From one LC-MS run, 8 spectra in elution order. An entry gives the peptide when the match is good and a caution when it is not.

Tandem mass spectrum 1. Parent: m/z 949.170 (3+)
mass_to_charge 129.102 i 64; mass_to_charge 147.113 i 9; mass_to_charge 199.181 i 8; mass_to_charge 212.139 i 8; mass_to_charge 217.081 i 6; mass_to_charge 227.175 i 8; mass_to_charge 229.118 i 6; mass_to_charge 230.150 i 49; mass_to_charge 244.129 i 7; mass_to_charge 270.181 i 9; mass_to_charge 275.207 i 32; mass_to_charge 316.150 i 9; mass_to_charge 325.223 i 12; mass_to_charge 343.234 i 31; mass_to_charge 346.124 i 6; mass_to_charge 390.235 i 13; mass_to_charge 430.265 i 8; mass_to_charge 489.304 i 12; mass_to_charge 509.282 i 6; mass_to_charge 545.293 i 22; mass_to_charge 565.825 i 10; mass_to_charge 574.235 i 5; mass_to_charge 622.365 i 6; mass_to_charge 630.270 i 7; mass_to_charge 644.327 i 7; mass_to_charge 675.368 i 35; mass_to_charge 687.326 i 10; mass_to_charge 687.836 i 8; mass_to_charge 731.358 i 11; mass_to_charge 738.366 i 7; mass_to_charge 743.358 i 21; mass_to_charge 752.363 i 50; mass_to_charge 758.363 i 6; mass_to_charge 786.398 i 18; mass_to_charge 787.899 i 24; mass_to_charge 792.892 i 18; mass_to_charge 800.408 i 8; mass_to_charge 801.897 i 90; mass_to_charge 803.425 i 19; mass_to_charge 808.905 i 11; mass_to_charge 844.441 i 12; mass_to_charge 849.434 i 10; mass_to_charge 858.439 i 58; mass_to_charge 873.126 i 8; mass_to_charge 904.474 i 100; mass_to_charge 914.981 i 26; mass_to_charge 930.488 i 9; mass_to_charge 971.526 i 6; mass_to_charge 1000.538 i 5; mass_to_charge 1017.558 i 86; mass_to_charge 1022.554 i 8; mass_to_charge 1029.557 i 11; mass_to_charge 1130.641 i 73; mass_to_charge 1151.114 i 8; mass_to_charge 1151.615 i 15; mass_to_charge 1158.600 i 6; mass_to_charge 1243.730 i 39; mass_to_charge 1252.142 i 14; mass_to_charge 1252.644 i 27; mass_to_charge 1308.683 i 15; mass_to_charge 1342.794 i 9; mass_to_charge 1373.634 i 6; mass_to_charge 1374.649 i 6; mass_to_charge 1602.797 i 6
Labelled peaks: [(147.113, "y1"), (343.234, "y3"), (803.425, "y7"), (1130.641, "y10"), (565.825, "y10²⁺"), (930.488, "y16²⁺"), (1022.554, "y18²⁺"), (858.439, "b15²⁺"), (1252.142, "b22²⁺"), (129.102, "y1-H2O"), (325.223, "y3-H2O"), (786.398, "y7-NH3"), (1308.683, "y23-NH3²⁺"), (849.434, "b15-H2O²⁺"), (1252.644, "b22²⁺ 13C")]
Putative IDs: {"VLQC[Carbamidomethyl]TTVIANVREC[Carbamidomethyl]ATLIESIMVPK": 0.75, "VLQC[Carbamidomethyl]TTVIANVREC[Carbamidomethyl]ALTIESIMVPK": 0.15}

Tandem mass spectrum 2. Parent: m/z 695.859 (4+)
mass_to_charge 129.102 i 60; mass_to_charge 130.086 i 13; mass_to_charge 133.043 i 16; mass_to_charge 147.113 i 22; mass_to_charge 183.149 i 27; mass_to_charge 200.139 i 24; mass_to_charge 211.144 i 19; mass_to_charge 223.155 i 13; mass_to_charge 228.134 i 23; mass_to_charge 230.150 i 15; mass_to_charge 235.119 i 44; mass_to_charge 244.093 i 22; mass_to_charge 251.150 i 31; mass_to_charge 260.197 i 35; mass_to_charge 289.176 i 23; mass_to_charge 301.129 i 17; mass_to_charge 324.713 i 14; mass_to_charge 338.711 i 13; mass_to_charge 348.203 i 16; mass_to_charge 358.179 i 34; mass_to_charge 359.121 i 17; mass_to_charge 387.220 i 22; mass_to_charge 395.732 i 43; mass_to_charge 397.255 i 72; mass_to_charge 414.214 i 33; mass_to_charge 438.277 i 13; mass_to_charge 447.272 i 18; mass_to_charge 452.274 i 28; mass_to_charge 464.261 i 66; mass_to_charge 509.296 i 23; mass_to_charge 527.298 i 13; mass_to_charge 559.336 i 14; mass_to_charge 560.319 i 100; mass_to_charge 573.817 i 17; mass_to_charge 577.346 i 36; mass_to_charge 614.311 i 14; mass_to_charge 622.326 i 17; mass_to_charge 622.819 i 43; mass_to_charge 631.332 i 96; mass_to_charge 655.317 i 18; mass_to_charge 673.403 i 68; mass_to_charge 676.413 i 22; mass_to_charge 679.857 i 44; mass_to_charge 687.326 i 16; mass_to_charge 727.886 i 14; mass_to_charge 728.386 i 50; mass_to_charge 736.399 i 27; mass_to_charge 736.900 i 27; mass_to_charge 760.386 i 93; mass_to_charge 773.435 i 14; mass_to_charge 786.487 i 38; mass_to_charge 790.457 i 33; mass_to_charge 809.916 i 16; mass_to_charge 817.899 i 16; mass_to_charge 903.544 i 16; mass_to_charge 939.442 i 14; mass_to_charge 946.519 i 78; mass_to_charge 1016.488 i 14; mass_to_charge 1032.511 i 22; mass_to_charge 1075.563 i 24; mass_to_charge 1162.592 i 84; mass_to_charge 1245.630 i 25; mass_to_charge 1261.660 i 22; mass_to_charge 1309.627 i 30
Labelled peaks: [(147.113, "y1"), (260.197, "y2"), (397.255, "y3"), (560.319, "y4"), (673.403, "y5"), (786.487, "y6"), (946.519, "y7"), (1075.563, "y8"), (1162.592, "y9"), (1309.627, "y10"), (655.317, "y10²⁺"), (760.386, "y12²⁺"), (817.899, "y13²⁺"), (939.442, "y15²⁺"), (614.311, "y20⁴⁺"), (230.150, "b2"), (464.261, "b4"), (577.346, "b5"), (289.176, "b5²⁺"), (676.413, "b6"), (338.711, "b6²⁺"), (790.457, "b7"), (395.732, "b7²⁺"), (903.544, "b8"), (452.274, "b8²⁺"), (509.296, "b9²⁺"), (573.817, "b10²⁺"), (1261.660, "b11"), (631.332, "b11²⁺"), (679.857, "b12²⁺"), (736.399, "b13²⁺"), (809.916, "b14²⁺"), (129.102, "y1-H2O"), (130.086, "y1-NH3"), (1245.630, "y10-CH4SO"), (728.386, "y12-CH4SO²⁺"), (559.336, "b5-H2O"), (773.435, "b7-NH3"), (387.220, "b7-NH3²⁺"), (622.326, "b11-H2O²⁺"), (622.819, "b11-NH3²⁺"), (727.886, "b13-NH3²⁺"), (183.149, "internal-PL-CO"), (200.139, "internal-NL-CO"), (211.144, "internal-PL"), (223.155, "internal-HL-CO"), (228.134, "internal-NL"), (235.119, "internal-PH"), (244.093, "internal-NE"), (251.150, "internal-HL"), (301.129, "internal-YH"), (348.203, "internal-PHL"), (358.179, "internal-PLM[Oxidation]"), (359.121, "internal-NED"), (414.214, "internal-LYH"), (447.272, "internal-PHLV"), (527.298, "internal-LLYH"), (133.043, "Imm-C(cam)"), (736.900, "b13²⁺ 13C")]
Putative IDs: {"KTPHLVNLNEDPLM[Oxidation]SEC[Carbamidomethyl]LLYHIK": 0.99}
Mods: oxidation on M14 and carbamidomethylation on C17 | Calculated mass: 2779.4037 Da | Matched intensity: 96% | Cleavages seen: 21 of 22

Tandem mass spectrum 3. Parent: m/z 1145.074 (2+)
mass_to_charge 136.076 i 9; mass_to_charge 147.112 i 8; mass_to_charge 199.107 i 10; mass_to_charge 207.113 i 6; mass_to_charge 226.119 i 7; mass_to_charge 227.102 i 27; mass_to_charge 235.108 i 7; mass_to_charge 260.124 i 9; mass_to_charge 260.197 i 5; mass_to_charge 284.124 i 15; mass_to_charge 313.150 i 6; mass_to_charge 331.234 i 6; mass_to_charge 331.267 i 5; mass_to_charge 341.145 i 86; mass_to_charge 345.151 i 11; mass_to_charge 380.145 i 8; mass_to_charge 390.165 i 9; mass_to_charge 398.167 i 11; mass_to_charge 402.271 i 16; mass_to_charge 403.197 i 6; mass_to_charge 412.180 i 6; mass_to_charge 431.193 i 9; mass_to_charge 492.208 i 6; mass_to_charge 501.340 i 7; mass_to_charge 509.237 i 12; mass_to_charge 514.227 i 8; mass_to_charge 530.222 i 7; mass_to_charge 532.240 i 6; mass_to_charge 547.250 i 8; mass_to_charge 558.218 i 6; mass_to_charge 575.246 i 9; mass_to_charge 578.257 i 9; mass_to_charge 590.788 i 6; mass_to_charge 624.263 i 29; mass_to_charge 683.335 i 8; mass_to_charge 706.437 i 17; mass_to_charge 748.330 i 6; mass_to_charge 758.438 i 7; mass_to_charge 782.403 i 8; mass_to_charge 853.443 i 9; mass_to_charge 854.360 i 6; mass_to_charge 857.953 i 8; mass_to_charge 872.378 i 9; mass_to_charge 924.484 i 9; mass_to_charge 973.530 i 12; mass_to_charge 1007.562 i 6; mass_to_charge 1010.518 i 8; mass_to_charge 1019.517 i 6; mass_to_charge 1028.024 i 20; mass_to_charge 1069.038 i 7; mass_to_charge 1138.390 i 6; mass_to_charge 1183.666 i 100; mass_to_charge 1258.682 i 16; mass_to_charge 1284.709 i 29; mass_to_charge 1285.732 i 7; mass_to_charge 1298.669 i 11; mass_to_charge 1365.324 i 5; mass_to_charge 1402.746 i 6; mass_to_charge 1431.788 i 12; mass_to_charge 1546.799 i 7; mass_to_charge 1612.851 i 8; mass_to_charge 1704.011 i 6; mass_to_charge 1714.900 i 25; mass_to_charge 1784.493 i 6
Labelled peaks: [(147.112, "y1"), (260.197, "y2"), (331.234, "y3"), (402.271, "y4"), (501.340, "y5"), (758.438, "y7"), (973.530, "y9"), (1183.666, "y11"), (1284.709, "y12"), (1431.788, "y13"), (1546.799, "y14"), (1714.900, "y16"), (857.953, "y16²⁺"), (1028.024, "y19²⁺"), (235.108, "b2"), (575.246, "b5"), (1019.517, "y19-NH3²⁺"), (558.218, "b5-NH3"), (207.113, "a2"), (547.250, "a5"), (284.124, "internal-PAD"), (341.145, "internal-PEN"), (390.165, "internal-YPE"), (398.167, "internal-NPAD"), (412.180, "internal-ENPA"), (431.193, "internal-PADF"), (509.237, "internal-PENPA"), (532.240, "internal-PADFT"), (624.263, "internal-PENPAD"), (683.335, "internal-PLSQEQ"), (136.076, "Imm-Y")]
Putative IDs: {"AYPENPADFTPLSQEQVAAIK": 0.99}
Mods: none | Calculated mass: 2288.1325 Da | Matched intensity: 64% | Cleavages seen: 13 of 20

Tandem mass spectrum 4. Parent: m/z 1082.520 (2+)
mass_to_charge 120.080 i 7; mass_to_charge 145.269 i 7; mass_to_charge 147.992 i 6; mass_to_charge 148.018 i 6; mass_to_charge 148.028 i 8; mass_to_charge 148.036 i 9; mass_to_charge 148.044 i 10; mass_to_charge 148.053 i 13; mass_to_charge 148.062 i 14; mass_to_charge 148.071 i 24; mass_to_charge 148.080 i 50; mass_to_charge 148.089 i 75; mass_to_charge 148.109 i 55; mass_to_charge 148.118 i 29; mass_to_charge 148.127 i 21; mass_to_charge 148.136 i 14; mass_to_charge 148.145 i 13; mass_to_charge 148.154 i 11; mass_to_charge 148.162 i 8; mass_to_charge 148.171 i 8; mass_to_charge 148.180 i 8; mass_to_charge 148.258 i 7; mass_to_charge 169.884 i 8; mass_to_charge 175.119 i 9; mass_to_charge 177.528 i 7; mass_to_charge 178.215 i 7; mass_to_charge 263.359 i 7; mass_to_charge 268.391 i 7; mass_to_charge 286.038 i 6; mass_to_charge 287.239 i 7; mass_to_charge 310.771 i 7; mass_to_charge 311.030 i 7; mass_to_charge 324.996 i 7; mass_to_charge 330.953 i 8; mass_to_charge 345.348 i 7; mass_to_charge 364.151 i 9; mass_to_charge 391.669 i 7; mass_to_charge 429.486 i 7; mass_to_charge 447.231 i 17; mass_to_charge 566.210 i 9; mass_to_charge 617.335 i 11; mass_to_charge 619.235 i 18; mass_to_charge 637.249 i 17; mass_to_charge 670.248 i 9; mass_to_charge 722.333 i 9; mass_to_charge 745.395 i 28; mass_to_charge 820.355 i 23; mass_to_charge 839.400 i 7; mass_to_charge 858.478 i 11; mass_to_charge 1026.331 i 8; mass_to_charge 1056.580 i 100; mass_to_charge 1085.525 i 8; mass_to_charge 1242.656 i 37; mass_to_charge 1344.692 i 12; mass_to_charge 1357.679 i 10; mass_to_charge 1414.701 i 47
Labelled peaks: [(175.119, "y1"), (447.231, "y5"), (617.335, "y7"), (745.395, "y9"), (858.478, "y10"), (1056.580, "y12"), (1242.656, "y13"), (1357.679, "y14"), (1414.701, "y15"), (637.249, "b6"), (619.235, "b6-H2O"), (364.151, "internal-DFT"), (120.080, "Imm-F")]
Putative IDs: {"ASDFTDIGDWPTLGAAVSGGAR": 0.90}
Mods: none | Calculated mass: 2163.0233 Da | Matched intensity: 36% | Cleavages seen: 10 of 21

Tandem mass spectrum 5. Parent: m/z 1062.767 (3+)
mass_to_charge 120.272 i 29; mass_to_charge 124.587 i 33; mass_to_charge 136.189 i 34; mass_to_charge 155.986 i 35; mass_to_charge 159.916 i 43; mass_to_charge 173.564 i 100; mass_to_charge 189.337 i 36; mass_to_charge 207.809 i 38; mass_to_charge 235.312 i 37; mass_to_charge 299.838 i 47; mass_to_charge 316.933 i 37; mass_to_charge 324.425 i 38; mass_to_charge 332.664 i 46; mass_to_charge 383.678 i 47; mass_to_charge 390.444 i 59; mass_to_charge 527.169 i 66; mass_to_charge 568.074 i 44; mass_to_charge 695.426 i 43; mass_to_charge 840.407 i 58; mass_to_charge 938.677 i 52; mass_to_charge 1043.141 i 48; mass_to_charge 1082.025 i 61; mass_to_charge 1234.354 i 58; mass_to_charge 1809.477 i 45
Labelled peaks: no assignments
Putative IDs: unidentified

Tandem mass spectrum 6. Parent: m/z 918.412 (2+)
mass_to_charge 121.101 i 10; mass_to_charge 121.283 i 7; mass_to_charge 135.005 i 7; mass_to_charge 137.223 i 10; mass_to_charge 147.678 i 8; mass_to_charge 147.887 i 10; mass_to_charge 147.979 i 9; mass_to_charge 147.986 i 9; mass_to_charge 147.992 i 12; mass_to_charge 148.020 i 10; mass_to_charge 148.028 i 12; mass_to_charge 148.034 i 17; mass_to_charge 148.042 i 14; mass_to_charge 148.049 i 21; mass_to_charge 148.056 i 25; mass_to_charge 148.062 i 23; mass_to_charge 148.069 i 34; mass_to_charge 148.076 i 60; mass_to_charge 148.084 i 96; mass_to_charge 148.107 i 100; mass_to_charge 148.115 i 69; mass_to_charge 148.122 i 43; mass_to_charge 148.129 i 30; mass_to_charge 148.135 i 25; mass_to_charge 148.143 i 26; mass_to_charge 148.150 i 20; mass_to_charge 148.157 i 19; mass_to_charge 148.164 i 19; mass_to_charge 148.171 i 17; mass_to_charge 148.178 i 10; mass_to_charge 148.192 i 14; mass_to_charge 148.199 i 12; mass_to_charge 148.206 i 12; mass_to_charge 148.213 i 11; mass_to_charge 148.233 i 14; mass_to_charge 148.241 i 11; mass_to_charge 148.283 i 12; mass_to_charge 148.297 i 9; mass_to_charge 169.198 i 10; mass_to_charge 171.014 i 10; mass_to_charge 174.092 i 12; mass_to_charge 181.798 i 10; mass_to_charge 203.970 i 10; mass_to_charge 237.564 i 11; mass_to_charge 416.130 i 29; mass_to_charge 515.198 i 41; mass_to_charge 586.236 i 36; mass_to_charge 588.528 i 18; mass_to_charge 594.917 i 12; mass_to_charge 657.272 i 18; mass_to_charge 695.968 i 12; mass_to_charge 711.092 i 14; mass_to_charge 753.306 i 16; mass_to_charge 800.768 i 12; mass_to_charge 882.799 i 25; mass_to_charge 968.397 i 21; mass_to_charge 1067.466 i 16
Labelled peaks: no assignments
Putative IDs: no peptide assigned

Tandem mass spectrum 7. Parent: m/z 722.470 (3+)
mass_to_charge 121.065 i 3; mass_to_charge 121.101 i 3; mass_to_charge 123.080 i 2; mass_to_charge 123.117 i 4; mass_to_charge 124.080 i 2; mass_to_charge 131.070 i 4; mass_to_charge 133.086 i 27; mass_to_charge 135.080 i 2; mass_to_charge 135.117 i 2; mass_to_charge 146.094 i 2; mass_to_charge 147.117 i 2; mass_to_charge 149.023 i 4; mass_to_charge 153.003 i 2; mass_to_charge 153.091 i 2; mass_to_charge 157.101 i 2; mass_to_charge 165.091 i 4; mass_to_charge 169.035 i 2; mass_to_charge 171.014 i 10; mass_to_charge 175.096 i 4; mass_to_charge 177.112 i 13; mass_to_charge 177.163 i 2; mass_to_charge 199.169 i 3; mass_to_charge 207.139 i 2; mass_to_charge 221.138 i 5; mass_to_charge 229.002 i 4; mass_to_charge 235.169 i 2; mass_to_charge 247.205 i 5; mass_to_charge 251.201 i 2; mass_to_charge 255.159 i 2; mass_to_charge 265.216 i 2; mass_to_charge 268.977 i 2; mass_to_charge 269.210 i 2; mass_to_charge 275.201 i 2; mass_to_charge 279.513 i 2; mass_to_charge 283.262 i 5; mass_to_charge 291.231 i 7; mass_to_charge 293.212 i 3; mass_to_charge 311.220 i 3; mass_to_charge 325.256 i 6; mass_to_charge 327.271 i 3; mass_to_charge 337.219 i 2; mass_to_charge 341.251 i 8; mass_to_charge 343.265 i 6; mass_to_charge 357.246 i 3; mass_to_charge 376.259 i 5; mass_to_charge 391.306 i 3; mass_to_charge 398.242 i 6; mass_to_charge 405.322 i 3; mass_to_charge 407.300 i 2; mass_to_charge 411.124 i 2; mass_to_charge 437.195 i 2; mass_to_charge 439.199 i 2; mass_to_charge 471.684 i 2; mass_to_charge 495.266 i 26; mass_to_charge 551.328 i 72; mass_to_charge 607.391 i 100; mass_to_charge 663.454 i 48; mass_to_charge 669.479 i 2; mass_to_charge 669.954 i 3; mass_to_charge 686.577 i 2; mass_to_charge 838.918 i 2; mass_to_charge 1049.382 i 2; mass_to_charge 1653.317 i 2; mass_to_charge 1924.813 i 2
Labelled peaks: no assignments
Putative IDs: unknown

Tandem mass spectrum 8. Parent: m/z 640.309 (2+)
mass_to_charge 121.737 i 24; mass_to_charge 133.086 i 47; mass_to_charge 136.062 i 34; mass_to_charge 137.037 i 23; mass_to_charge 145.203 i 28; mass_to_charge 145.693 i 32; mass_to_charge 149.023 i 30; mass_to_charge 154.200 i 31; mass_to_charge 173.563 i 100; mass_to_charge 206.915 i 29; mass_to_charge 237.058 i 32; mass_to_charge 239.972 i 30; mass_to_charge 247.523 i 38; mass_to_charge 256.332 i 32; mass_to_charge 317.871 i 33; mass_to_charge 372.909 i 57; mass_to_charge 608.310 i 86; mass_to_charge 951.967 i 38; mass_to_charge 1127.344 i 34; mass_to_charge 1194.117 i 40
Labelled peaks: [(608.310, "y6")]
Putative IDs: {"TPLSSGEASSTSR": 0.50}

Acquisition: The proteins were cleaved with trypsin. Run on Orbitrap Fusion.